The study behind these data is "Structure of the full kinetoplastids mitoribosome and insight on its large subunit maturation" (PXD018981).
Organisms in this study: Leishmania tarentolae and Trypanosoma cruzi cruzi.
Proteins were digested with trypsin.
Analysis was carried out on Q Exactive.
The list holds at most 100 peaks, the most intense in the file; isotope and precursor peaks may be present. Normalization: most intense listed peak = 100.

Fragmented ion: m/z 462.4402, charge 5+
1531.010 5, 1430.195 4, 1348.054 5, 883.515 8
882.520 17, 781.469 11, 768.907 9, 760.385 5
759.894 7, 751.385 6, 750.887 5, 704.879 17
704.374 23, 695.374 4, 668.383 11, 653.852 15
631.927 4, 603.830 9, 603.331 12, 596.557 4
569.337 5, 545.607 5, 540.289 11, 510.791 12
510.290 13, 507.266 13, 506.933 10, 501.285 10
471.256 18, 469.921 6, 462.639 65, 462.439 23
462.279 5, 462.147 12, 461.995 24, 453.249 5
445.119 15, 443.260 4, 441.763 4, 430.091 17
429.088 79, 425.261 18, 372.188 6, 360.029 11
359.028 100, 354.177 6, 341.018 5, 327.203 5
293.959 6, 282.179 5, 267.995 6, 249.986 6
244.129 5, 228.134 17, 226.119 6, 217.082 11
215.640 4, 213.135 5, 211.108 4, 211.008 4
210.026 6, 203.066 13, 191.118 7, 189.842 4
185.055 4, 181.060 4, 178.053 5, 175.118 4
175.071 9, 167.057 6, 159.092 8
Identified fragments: 159.092 imm. W | 175.118 y1 | 211.108 b2-NH3 | 213.135 y3++ | 226.119 internal-VSG-H2O | 228.134 b2 | 244.129 internal-VSG | 327.203 b3 | 372.188 internal-QVSG | 425.261 y3 | 441.763 y7++ | 443.260 a5 | 453.249 b5-H2O | 462.439 parent^5 | 469.921 y11+++ | 471.256 b5 | 501.285 y8-H2O++ | 510.290 y8++ | 510.791 y8++ isotope | 540.289 y4 | 603.331 y9++ | 603.830 y9++ isotope | 653.852 y10++ | 668.383 y5 | 695.374 y11-H2O++ | 704.374 y11++ | 704.879 y11++ isotope | 759.894 y12-H2O++ | 760.385 y12-NH3++ | 768.907 y12++ | 781.469 y6 | 882.520 y7 | 883.515 y7 isotope
Top candidate: VQVSGVSDETTWHTLKDHLR 99%
Chemical formula: C100H158N30O33
Calculated mass: 2307.1608 Da
Error: +1.7 ppm
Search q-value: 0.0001
Observed mass: 2307.165 Da
Stretches of unproven order: V1-Q2, S4-G5, V6-D8, H18-L19